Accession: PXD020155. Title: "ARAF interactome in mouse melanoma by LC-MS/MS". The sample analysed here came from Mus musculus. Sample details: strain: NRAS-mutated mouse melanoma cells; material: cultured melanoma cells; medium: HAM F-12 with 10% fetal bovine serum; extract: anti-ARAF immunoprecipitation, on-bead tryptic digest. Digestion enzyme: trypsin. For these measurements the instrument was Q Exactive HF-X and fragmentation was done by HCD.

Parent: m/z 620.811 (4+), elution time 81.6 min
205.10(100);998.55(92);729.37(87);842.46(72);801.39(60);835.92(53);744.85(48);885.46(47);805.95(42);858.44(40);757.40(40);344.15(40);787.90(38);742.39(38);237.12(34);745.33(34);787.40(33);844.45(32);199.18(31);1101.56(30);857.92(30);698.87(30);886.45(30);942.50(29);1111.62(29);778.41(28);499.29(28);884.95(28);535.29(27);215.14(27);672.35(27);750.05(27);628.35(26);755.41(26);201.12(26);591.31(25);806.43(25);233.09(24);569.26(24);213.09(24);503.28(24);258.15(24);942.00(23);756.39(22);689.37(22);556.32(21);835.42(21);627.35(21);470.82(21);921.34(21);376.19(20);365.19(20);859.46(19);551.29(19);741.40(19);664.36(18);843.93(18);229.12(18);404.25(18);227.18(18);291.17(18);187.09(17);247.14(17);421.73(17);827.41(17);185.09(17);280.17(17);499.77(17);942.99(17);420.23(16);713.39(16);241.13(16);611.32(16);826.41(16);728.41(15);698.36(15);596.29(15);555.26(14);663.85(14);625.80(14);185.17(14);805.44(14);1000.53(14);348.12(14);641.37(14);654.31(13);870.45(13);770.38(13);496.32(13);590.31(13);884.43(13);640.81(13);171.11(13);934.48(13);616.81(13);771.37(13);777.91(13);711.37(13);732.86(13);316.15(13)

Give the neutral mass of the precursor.
Applying (m/z − 1.00728) × 4 yields 2479.215 Da.

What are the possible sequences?
TMDADHSKSPEGLLGVLGHMLSGK
How sure: very high

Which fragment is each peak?
mz,ion
205.10,a2
233.09,b2
291.17,y3
348.12,b3
365.19,y7^2
404.25,y4
421.73,y8^2
499.77,y10^2
503.28,y15^3
535.29,y5
556.32,y11^2
641.37,y13^2
672.35,y6
711.37,y7-H2O
729.37,y7
750.05,y22^3
827.41,parent^3
842.46,y8
998.55,y10
1111.62,y11

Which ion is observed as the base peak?
m/z 205.10 represents a2, namely the first 2 residues (TM), charge 1+, minus CO.